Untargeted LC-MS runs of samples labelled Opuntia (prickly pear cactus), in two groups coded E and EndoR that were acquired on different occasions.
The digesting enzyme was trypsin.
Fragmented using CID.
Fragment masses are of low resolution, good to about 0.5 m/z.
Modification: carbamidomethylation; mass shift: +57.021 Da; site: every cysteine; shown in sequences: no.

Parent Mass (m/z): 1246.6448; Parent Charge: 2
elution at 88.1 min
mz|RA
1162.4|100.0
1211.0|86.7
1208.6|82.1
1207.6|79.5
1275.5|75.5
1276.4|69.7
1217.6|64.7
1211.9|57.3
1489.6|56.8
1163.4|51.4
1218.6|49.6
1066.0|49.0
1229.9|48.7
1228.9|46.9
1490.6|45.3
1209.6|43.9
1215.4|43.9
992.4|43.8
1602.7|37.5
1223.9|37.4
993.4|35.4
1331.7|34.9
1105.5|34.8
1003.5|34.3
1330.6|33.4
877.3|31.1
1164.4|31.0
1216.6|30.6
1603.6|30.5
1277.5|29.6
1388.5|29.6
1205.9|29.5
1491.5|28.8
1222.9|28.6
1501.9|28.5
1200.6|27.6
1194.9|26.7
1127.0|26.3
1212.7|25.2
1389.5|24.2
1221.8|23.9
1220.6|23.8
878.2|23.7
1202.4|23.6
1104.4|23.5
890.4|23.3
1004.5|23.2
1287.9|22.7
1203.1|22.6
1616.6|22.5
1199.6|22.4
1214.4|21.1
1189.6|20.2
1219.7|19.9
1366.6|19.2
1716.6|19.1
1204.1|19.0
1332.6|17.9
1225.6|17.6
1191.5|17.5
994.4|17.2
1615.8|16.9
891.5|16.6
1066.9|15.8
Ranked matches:
1. YKELQDIITILGLDELSEEDR 0.90
Modified residues: none | Precursor mass error: +2.3 ppm | Backbone bonds with an ion: 8 of 20 | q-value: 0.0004 | Precursor neutral mass: 2491.275 Da | Stretches of unproven order: Y1-I7, E15-R21
Peaks accounted for:
877.3: y7
992.4: y8 +D
1105.5: y9 +L
1162.4: y10 +G
1275.5: y11 +L
1388.5: y12 +I
1489.6: y13 +T
1602.7: y14 +I
890.4: b7
1003.5: b8 +I
1104.4: b9 +T
1217.6: b10 +I
1330.6: b11 +L
1615.8: b14 +GLD
1199.6: b10-18
1200.6: b10-17
1189.6: a10
891.5: b7 13C
993.4: y8 13C
1004.5: b8 13C
1163.4: y10 13C
1218.6: b10 13C
1276.4: y11 13C
1331.7: b11 13C
1389.5: y12 13C
1490.6: y13 13C
1603.6: y14 13C